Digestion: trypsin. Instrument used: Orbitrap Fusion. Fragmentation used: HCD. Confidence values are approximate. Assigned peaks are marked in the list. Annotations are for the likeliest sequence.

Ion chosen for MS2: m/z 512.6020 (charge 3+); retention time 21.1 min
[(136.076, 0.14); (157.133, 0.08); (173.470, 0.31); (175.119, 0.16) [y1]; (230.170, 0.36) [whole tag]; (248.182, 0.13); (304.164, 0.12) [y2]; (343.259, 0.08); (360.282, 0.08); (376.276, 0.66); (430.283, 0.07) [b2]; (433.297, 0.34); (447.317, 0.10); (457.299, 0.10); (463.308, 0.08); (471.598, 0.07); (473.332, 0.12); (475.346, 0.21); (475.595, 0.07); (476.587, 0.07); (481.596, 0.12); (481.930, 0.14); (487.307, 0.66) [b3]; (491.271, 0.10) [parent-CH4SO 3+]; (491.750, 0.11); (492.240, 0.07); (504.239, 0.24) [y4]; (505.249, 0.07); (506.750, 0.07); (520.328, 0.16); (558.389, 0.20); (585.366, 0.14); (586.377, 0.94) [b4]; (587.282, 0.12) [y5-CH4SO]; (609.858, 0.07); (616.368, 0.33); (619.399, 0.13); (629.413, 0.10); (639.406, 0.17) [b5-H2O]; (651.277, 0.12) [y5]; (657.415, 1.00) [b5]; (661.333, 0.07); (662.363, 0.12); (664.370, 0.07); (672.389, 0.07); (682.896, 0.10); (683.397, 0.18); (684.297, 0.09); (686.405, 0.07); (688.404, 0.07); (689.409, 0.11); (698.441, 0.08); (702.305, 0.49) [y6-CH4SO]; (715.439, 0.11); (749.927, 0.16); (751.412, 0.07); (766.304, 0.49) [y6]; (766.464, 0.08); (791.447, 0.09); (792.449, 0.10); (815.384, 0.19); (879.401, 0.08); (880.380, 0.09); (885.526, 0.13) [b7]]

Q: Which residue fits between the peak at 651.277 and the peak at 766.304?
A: Spacing 115.027 -> aspartate (D), residue mass 115.027.

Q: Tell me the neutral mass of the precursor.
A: (m/z − 1.00728) × 3 = 1534.784 Da.

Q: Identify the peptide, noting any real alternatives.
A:
1. [TMT6plex]-SLGVALDM[Oxidation]AEER (0.99)